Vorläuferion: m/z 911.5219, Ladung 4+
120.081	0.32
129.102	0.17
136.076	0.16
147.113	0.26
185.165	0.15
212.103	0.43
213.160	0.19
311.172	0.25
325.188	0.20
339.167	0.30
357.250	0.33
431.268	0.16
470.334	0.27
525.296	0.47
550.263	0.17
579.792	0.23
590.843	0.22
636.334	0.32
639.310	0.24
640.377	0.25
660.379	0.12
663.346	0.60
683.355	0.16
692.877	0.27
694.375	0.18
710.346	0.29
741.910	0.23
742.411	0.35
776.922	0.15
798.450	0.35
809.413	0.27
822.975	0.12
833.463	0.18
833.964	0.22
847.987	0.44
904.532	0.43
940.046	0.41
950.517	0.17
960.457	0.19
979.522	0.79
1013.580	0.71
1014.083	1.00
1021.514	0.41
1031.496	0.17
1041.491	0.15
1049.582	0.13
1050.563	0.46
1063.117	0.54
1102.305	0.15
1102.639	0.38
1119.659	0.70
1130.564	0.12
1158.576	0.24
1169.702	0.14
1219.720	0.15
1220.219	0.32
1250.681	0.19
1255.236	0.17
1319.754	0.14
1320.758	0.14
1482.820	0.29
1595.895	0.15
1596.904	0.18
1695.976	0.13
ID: [Gln->pyro-Glu]-QNLPNLMNLLATVLVFAIVIYFQGFRVDLPIK, probability 0.99
Formula: C175H276N40O42S
Explained intensity: 65%
Cleavages seen: 18 of 31
Protein: Transport protein Sec61 alpha subunit (733068, Q19AA9)
Location: 237-268
Organism: Bombyx mori
Stretches of unproven order: Q1-L3, P4-N5, M7-L9, T12-V13, F22-D28, P30-I31
Fragment assignments: 1014.08 (y17++ iso1), 1013.58 (y17++), 1119.66 (y19++), 663.35 (b6+), 1063.12 (y18++), 847.99 (y14++), 212.10 (int(PN)), 904.53 (y15++), 940.05 (y16++), 1021.51 (b9+), 1102.64 (y29+++ iso1), 742.41 (y12++ iso1), 798.45 (y13++), 357.25 (y3+), 120.08 (imm F), 1220.22 (y21++ iso1), 339.17 (b3+), 1482.82 (y12+), 470.33 (y4+), 147.11 (y1+), 311.17 (a3+), 741.91 (y12++), 325.19 (int(NLP)), 213.16 (int(VL)), 1596.90 (y13+ iso1), 129.10 (y1-H2O+), 1255.24 (y22++), 550.26 (b5+), 136.08 (imm Y), 431.27 (int(LVFA)), 683.36 (int(PNLMNL)), 185.17 (int(VL-CO)), 1595.90 (y13+), 1219.72 (y21++), 1102.31 (y29+++), 1320.76 (y11+ iso1), 1319.75 (y11+), 660.38 (y11++)

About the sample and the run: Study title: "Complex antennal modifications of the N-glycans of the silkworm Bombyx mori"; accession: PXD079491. The sample analysed here came from Bombyx mori. Experimental condition: extract: HILIC glycopeptide enrichment, trypsin in-solution digest. Enzymatic digestion was performed using trypsin. Setup: Q Exactive HF, HCD.